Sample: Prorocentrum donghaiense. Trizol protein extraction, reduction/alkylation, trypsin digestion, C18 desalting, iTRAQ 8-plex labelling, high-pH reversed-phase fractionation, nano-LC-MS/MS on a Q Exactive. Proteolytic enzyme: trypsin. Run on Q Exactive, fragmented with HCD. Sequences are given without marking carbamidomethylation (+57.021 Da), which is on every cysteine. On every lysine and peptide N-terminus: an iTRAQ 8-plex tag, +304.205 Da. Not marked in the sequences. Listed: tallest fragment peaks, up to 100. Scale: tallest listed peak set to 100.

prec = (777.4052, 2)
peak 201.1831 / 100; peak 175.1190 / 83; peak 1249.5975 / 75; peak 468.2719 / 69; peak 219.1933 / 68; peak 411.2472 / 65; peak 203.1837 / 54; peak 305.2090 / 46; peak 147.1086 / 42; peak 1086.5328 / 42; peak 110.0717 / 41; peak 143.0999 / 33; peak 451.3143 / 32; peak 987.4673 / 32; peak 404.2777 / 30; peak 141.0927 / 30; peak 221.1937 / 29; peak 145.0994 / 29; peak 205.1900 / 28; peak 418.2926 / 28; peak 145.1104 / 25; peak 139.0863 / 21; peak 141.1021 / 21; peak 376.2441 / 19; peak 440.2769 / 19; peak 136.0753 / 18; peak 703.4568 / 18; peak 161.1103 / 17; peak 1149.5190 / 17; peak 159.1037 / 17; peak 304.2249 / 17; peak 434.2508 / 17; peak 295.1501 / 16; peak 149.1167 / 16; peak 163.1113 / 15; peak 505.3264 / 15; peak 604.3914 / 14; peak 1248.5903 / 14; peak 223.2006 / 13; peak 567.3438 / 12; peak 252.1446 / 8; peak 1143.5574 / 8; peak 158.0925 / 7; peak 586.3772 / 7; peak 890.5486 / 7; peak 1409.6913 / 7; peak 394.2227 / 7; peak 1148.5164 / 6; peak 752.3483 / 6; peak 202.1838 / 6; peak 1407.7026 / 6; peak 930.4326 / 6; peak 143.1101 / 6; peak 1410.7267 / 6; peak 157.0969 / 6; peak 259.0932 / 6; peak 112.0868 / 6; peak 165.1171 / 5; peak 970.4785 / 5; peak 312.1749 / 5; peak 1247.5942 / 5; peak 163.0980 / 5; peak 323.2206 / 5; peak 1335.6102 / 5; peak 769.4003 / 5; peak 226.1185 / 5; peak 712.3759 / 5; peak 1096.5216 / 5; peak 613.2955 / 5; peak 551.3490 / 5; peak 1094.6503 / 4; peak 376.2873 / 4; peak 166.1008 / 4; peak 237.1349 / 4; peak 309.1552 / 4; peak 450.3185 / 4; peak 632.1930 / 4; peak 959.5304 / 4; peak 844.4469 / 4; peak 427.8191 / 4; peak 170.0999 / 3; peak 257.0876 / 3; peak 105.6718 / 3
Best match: YVGSMVSDVHR
Assignment confidence: confident, 99%
Modifications: only the fixed ones
Explained intensity: 32%
Source protein: fructose-bisphosphatase (PCOR1329_LOCUS27528, A0ABN9S9S0)
Position in protein: 239-249
Precursor neutral mass: 1552.796 Da
Interpreted peaks: 110.0717 imm H, 112.0868 imm R-NH3, 136.0753 imm Y, 158.0925 y1-NH3, 175.1190 y1, 295.1501 y2-NH3, 305.2090 whole tag, 312.1749 y2, 394.2227 y3-NH3, 411.2472 y3, 440.2769 a1, 468.2719 b1, 567.3438 b2, 613.2955 y5, 712.3759 y6, 930.4326 y8, 987.4673 y9, 1086.5328 y10, 1143.5574 b8